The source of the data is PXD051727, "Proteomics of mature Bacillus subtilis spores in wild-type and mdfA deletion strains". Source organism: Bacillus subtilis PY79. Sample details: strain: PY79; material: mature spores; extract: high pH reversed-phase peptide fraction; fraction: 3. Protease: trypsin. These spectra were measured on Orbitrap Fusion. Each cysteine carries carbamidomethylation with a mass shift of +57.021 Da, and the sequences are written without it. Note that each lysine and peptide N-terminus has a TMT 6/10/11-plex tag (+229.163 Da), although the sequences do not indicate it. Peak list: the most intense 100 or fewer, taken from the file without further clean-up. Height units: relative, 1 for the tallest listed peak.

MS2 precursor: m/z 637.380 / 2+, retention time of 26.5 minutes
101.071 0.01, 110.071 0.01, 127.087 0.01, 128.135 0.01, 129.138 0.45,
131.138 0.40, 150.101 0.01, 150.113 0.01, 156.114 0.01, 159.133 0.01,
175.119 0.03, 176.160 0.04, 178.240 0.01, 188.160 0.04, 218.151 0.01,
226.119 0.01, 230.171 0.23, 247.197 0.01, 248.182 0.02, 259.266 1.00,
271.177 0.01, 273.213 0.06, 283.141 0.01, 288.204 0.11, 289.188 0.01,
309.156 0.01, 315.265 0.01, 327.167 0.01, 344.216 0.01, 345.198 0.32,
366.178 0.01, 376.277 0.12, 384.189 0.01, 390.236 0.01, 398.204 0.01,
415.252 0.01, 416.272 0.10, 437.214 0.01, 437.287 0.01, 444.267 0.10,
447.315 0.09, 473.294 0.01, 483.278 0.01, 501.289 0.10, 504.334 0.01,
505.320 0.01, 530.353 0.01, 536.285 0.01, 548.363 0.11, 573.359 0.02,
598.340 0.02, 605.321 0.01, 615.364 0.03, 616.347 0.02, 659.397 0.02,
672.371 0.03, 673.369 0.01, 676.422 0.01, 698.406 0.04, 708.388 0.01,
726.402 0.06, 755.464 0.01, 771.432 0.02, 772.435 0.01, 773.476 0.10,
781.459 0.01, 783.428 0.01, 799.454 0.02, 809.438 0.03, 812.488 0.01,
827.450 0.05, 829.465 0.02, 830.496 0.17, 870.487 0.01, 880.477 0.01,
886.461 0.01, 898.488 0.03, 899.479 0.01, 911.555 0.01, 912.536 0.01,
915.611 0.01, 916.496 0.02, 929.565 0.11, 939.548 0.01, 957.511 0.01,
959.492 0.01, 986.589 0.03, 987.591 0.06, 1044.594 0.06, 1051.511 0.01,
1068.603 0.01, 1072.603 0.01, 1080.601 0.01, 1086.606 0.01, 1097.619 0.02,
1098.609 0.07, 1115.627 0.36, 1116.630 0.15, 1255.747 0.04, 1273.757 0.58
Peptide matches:
- DVGPQTAK, probability 99%
Calculated monoisotopic mass: 1272.7443 Da | Bond coverage: 7 of 7 | Protein match: 2,3-bisphosphoglycerate-independent phosphoglycerate mutase (gpmI, P39773) | Protein's organism: Bacillus subtilis | Order taken from the database: none
Labelled peaks: Q immonium 101.07; reporter ion 128.14; reporter ion 129.14; reporter ion 131.14; cleaved tag 230.17; GPQ internal 283.14; PQT-H2O internal 309.16; PQT internal 327.17; b_1 345.20; y_1 376.28; GPQT internal 384.19; PQTA internal 398.20; a_2 416.27; b_2 444.27; y_2 447.32; a_3 473.29; b_3-H2O 483.28; b_3 501.29; y_3-H2O 530.35; y_3 548.36; b_4 598.34; y_4-NH3 659.40; y_4 676.42; a_5 698.41; b_5-H2O 708.39; b_5 726.40; y_5-H2O 755.46; y_5 773.48; a_6 799.45; b_6-H2O 809.44; y_6-H2O 812.49; b_6 827.45; y_6 830.50; a_7 870.49; b_7-H2O 880.48; b_7 898.49; y_7-H2O 911.56; y_7-NH3 912.54; y_7 929.57; precursor 1273.76